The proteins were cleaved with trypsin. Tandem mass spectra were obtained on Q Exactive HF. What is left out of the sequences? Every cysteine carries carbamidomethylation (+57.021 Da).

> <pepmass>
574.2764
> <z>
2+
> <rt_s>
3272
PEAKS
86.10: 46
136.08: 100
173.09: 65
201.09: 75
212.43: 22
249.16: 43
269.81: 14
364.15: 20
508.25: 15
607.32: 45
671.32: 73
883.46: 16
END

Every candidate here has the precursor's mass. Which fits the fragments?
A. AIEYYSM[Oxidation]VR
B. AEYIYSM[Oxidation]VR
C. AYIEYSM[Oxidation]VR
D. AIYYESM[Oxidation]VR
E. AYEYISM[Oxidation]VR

Best fit: B
b and y ions matched in the spectrum: 2 for A, 4 for B, 2 for C, 1 for D and 2 for E.

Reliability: 0.99
Fragment ions: Y immonium at 136.08, b2 at 201.09, y5 at 671.32, a2 at 173.09, L/I immonium at 86.10, y5-CH4SO at 607.32, b3 at 364.15, y4 at 508.25